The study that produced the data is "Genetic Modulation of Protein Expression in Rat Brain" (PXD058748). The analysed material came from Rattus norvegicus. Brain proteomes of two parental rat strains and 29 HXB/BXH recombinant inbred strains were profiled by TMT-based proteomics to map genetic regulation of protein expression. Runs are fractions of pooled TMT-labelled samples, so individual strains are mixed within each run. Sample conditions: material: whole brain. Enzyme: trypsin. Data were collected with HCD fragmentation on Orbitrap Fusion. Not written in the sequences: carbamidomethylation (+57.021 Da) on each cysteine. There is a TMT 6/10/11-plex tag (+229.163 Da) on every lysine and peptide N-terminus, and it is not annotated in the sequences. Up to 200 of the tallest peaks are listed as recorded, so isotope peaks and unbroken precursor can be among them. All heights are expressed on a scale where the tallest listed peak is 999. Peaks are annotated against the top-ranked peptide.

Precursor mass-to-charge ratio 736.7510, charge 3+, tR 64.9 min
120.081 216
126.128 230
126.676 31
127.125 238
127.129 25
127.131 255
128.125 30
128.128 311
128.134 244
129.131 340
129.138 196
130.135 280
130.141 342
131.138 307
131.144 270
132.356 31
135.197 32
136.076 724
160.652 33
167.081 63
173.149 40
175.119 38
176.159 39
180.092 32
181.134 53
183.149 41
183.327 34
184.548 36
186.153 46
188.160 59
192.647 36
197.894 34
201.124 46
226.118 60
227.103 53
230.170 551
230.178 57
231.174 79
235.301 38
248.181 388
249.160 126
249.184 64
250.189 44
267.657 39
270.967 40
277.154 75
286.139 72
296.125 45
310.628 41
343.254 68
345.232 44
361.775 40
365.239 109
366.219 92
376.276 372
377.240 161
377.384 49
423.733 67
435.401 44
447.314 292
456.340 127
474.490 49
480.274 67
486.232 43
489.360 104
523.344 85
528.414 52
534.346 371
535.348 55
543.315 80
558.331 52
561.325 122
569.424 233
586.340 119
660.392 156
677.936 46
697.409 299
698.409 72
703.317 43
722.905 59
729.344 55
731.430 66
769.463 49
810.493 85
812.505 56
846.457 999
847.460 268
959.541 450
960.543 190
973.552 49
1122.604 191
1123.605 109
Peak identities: 376.276 = y1+ +K | 447.314 = y2+ +A | 534.346 = y3+ +S | 697.409 = y4+ +Y | 810.493 = y5+ +L | 973.552 = y6+ +Y | 377.240 = b1+ +F | 561.325 = b3+ +PS | 660.392 = b4+ +V | 731.430 = b5+ +A | 846.457 = b6+ +D | 959.541 = b7+ +L | 1122.604 = b8+ +Y | 543.315 = b3-H2O+ | 249.160 = int LY-CO | 277.154 = int LY | 286.139 = int VAD | 120.081 = imm(F) | 136.076 = imm(Y) | 230.170 = intact tag | 126.128 = tag reporter | 127.125 = tag reporter | 127.129 = tag reporter | 127.131 = tag reporter | 128.125 = tag reporter | 128.128 = tag reporter | 128.134 = tag reporter | 129.131 = tag reporter | 129.138 = tag reporter | 130.135 = tag reporter | 130.141 = tag reporter | 131.138 = tag reporter | 131.144 = tag reporter | 231.174 = intact tag iso1 | 535.348 = y3+ iso1 | 698.409 = y4+ iso1 | 847.460 = b6+ iso1 | 960.543 = b7+ iso1 | 1123.605 = b8+ iso1
Best candidate: FPSVADLYLYLYSAK (prob. 0.99)
Mods: only the fixed ones; Chemical formula: C102[13C]8H164N18[15N]2O27; Mass error: +1.3 ppm; Explained intensity: 74%; Cleavages seen: 13 of 14; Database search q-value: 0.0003; Protein match: Glycine--tRNA ligase (Gars1, Q5I0G4); Location: 354-368; Organism: Rattus norvegicus